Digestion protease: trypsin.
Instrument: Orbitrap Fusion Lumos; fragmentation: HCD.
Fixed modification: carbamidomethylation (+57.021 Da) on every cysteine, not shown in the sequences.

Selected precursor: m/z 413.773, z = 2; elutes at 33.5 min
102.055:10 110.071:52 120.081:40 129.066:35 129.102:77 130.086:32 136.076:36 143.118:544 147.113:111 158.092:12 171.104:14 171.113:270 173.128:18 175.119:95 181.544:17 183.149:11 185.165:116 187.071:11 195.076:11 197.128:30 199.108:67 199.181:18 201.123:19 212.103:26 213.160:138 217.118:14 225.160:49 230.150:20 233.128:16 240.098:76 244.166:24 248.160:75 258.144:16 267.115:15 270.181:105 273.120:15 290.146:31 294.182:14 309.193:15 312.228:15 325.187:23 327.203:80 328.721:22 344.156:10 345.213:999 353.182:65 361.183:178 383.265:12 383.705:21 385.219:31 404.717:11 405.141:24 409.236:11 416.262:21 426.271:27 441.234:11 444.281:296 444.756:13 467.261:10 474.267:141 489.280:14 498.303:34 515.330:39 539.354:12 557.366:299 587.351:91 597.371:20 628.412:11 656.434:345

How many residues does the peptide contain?
Residues: 8.

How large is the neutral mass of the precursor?
Taking the proton mass 1.00728 off the m/z and then multiplying by 2 gives 825.531 Da.

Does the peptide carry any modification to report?
No modifications to list.

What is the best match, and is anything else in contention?
GLVLVPTK (near certain)

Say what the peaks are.
y1-H2O (129.102), y1-NH3 (130.086), a2 (143.118), y1 (147.113), b2 (171.113), int(LV-CO) (185.165), int(VP) (197.128), int(PT) (199.108), int(LV) (213.160), y2-H2O (230.150), y2 (248.160), b3 (270.181), int(VLV) (312.228), y3-H2O (327.203), y6^2 (328.721), y3 (345.213), b4 (383.265), y4-H2O (426.271), y4 (444.281), y5-H2O (539.354), y5 (557.366), y6 (656.434)

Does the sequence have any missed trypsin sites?
No missed sites.